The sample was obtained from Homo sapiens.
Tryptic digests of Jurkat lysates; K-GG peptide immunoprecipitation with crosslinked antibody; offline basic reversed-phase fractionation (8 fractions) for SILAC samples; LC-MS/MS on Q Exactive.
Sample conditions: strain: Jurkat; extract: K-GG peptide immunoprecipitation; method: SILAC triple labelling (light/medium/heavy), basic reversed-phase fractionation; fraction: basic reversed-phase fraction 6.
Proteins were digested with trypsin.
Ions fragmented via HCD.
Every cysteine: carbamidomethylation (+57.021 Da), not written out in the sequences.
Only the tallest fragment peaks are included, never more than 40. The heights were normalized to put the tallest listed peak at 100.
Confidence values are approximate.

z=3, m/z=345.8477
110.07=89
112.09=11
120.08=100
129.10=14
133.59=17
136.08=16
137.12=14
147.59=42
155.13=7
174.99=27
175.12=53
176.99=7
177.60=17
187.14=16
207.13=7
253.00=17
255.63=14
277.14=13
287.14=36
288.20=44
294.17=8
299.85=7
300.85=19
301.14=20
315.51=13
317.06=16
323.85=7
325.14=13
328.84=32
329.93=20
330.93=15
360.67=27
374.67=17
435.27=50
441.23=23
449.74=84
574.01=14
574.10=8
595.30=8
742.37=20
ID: HRFCFLR [99%]
Modifications: only the fixed ones | Molecular formula: C47H70N16O9S | Precursor error: -1.9 ppm | Cleavages seen: 6 of 6 | Protein match: Replication termination factor 2 (RTF2, Q9BY42) | Protein's organism: Homo sapiens | Measured neutral mass: 1034.521 Da | Residues the ladder does not order: none
Assigned peaks:
110.07=89 Imm-H
112.09=11 Imm-R-NH3
120.08=100 Imm-F
129.10=14 unknown
133.59=17 unknown
136.08=16 unknown
137.12=14 unknown
147.59=42 b2(2+)
155.13=7 unknown
174.99=27 unknown
175.12=53 y1
176.99=7 unknown
177.60=17 unknown
187.14=16 unknown
207.13=7 unknown
253.00=17 unknown
255.63=14 unknown
277.14=13 b2-NH3
287.14=36 unknown
288.20=44 y2
294.17=8 b2
299.85=7 unknown
300.85=19 unknown
301.14=20 b4(2+)
315.51=13 unknown
317.06=16 unknown
323.85=7 unknown
325.14=13 unknown
328.84=32 unknown
329.93=20 unknown
330.93=15 unknown
360.67=27 unknown
374.67=17 b5(2+)
435.27=50 y3
441.23=23 unknown
449.74=84 y6(2+)
574.01=14 unknown
574.10=8 unknown
595.30=8 y4
742.37=20 y5